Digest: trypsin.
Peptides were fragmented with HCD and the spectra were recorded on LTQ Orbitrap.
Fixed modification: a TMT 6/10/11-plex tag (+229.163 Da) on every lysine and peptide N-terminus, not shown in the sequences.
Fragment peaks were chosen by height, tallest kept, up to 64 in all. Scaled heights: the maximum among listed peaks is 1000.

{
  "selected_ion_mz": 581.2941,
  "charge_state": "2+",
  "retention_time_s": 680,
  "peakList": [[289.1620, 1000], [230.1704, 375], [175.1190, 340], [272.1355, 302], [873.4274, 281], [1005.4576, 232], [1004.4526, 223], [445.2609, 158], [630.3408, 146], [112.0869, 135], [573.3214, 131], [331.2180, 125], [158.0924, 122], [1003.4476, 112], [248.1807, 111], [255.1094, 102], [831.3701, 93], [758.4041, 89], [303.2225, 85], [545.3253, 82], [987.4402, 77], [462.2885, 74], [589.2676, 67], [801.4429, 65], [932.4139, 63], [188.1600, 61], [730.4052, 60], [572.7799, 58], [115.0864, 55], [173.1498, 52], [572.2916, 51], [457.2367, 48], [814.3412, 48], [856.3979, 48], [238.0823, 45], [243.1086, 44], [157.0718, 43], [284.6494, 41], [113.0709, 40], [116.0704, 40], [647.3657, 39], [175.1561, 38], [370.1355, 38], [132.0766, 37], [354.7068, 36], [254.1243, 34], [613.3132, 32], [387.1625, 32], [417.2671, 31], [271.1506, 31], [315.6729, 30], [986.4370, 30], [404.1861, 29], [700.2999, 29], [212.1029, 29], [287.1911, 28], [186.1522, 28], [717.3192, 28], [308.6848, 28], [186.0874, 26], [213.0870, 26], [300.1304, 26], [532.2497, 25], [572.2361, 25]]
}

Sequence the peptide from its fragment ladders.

Charge 2+ and m/z 581.2941 put the neutral mass of the precursor at 1160.574 Da.

y-ion ladder, read starting at the C-terminus, from H2O plus a proton (19.018):
y1 175.1190: +156.1012 = R
y2 289.1620: +114.0430 = N
y3 404.1861: +115.0241 = D
y4 532.2497: +128.0636 = Q
y5 589.2676: +57.0179 = G
y7 831.3701: +242.1025 = a gap that may be N + Q (this step gives no order)
From: last y ion; to: whole peptide (MH+); difference: 330.21 = T with the terminal +229.16

With a proton (1.007) as the starting point, the b ladder from the N-terminus reads:
b1 331.2180: +330.2107 = T with the terminal +229.16
b2 445.2609: +114.0429 = N
b3 573.3214: +128.0605 = Q
b4 630.3408: +57.0194 = G
b5 758.4041: +128.0633 = Q
b6 873.4274: +115.0233 = D
Step from the final b ion to the whole peptide (MH+ - H2O): 270.14 = a gap that may be N + R (this step gives no order)

Matched peptide: TNQGQDNR. Calculated mass: 1160.574 Da.

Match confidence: 0.99
Labelled peaks:
175.1190: y(1)+
289.1620: y(2)+
404.1861: y(3)+
532.2497: y(4)+
589.2676: y(5)+
831.3701: y(7)+
331.2180: b(1)+
445.2609: b(2)+
573.3214: b(3)+
630.3408: b(4)+
758.4041: b(5)+
873.4274: b(6)+
158.0924: y(1)-NH3+
271.1506: y(2)-H2O+
272.1355: y(2)-NH3+
387.1625: y(3)-NH3+
700.2999: y(6)-NH3+
814.3412: y(7)-NH3+
613.3132: b(4)-NH3+
856.3979: b(6)-NH3+
303.2225: a(1)+
417.2671: a(2)+
545.3253: a(3)+
730.4052: a(5)+
572.2916: p-H2O++
572.7799: p-NH3++
186.0874: internal QG
243.1086: internal NQ
300.1304: internal NQG
112.0869: imm(R-NH3)
230.1704: whole tag